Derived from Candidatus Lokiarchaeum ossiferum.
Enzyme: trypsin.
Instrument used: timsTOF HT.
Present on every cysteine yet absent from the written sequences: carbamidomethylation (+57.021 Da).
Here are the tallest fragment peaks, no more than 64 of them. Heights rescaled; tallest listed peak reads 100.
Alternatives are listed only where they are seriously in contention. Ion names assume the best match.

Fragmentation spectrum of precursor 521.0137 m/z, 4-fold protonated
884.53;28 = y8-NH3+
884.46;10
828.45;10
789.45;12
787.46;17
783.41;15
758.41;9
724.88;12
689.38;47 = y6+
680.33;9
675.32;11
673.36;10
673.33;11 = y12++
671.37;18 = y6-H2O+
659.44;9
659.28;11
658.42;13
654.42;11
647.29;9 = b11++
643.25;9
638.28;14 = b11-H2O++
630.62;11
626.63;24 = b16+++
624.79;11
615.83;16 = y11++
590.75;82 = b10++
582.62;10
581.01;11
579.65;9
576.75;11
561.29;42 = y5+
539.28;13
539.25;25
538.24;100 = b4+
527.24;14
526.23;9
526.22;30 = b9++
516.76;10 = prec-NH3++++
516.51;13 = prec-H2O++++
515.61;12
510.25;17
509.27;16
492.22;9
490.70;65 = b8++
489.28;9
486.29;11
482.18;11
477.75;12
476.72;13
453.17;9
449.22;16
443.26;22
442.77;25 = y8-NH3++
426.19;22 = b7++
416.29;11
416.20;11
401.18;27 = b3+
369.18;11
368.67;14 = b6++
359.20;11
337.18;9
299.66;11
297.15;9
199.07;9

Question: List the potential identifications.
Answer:
- RDEHPTDEAELVKLEDGK	0.99

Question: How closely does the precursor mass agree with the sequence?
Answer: Using the theoretical m/z of 521.0091, one obtains an error of +8.8 ppm.

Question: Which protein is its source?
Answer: MobA-like NTP transferase domain-containing protein (NEF87_004220, A0ABY6HWM5), residues 199 to 216.

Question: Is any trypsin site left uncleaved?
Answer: 2, namely after R1 and K13.

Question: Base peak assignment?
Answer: The peak at m/z 538.24 is b4+: the first 4 residues (RDEH), charge 1+.